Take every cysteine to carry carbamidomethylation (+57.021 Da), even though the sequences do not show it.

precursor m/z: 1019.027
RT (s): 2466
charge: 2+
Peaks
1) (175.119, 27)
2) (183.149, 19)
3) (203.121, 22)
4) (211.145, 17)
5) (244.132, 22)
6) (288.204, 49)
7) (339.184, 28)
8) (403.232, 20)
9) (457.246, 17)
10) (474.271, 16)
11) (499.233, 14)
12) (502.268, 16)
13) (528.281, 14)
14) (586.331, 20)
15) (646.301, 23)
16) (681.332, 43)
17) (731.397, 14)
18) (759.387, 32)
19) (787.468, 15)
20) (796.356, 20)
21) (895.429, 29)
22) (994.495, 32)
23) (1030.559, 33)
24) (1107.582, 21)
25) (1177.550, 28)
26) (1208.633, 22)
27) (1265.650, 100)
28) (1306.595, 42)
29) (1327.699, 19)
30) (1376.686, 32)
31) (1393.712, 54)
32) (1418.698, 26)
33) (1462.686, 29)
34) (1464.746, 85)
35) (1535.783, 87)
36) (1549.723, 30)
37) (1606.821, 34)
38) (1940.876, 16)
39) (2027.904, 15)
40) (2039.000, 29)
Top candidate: YGPLAAAQGTIVVDNSSAFR
Posterior probability: 0.99
Modifications: none
Formula: C90H141N25O29
Cleavages seen: 12 of 19
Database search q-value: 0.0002
Protein: aspartate-semialdehyde dehydrogenase (LOC112282327, A0A7I3ZHY3)
Protein positions: 156-175
Measured neutral mass: 2036.039 Da
Fragment ions: 175.119 (y(1)) | 183.149 (int. PL-CO) | 211.145 (int. PL) | 474.271 (a(5)) | 502.268 (b(5)) | 681.332 (y(6)) | 759.387 (y(15)-H2O^2) | 796.356 (y(7)) | 895.429 (y(8)) | 994.495 (y(9)) | 1107.582 (y(10)) | 1208.633 (y(11)) | 1265.650 (y(12)) | 1376.686 (y(13)-NH3) | 1393.712 (y(13)) | 1464.746 (y(14)) | 1535.783 (y(15)) | 1606.821 (y(16))

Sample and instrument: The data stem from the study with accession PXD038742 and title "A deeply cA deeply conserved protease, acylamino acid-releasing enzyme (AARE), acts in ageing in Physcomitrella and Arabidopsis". The study examines the role of acylamino acid-releasing enzymes (AARE), proteases acting on oxidized proteins, in plant ageing in the moss Physcomitrella and in Arabidopsis. Proteomics here covers immunoprecipitations of Citrine-tagged PpAARE isoforms from Physcomitrella protonema to identify the tagged protein and its interaction partners, including other AARE isoforms. Conditions of this sample: organism: Physcomitrella patens. Protease for the digest: trypsin. MS used: Q Exactive.